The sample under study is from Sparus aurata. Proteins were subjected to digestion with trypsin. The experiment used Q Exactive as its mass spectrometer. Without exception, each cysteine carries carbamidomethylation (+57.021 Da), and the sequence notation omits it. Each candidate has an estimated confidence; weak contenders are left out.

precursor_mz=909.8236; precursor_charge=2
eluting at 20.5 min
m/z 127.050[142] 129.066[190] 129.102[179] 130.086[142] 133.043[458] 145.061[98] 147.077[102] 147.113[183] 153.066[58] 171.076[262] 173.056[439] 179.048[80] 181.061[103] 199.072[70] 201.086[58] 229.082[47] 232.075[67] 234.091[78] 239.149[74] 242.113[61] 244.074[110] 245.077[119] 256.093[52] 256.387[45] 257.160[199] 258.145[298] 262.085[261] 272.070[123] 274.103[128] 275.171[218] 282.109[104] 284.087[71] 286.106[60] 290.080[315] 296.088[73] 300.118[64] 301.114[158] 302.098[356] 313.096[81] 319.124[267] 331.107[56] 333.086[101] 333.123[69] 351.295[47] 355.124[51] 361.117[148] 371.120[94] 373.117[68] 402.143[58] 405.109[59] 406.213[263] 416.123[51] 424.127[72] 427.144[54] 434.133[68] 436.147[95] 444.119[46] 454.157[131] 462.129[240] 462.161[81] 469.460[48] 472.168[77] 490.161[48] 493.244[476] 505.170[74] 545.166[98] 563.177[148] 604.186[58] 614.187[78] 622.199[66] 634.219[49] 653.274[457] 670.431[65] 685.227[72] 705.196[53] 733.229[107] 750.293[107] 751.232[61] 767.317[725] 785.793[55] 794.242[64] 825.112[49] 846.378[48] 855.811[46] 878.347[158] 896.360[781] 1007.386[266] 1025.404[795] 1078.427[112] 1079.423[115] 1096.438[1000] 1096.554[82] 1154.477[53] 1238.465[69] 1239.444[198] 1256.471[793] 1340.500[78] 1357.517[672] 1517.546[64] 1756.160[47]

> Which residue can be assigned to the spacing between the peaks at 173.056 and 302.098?
The gap equals 129.042 and corresponds to glutamate (E), which has a residue mass of 129.043.

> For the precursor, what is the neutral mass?
Using (m/z − 1.00728) × 2, the mass is 1817.633 Da.

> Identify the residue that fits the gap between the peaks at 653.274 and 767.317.
The spacing of 114.043 matches asparagine (N), whose residue mass is 114.043.

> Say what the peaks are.
y_1 +K = 147.11 | y_2 +Q = 275.17 | y_3 +M = 406.21 | y_4 +S = 493.24 | y_5 +C = 653.27 | y_6 +N = 767.32 | y_7 +E = 896.36 | y_8 +E = 1025.40 | y_9 +A = 1096.44 | y_10 +C = 1256.47 | y_11 +T = 1357.52 | y_12 +C = 1517.55 | b_2 +GD = 173.06 | b_3 +E = 302.10 | b_4 +C = 462.13 | b_5 +T = 563.18 | b_7 +CA = 794.24 | y_1-H2O = 129.10 | y_1-NH3 = 130.09 | y_2-H2O = 257.16 | y_2-NH3 = 258.15 | y_6-NH3 = 750.29 | y_7-H2O = 878.35 | y_8-H2O = 1007.39 | y_9-H2O = 1078.43 | y_9-NH3 = 1079.42 | y_10-H2O = 1238.47 | y_10-NH3 = 1239.44 | y_11-NH3 = 1340.50 | b_3-H2O = 284.09 | b_4-H2O = 444.12 | b_5-H2O = 545.17 | b_6-H2O = 705.20 | a_2 = 145.06 | a_3 = 274.10 | a_4 = 434.13 | internal-AE = 201.09 | internal-CA = 232.08 | internal-CT-CO = 234.09 | internal-CT-H2O = 244.07 | internal-DE = 245.08 | internal-CT = 262.09 | internal-EC-H2O = 272.07 | internal-EC = 290.08 | internal-TCA = 333.12 | internal-CAE = 361.12 | internal-DEC = 405.11 | internal-CAEE = 490.16 | Imm-C(cam) = 133.04

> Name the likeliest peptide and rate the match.
GDECTCAEENCSMQK
Confidence: 99%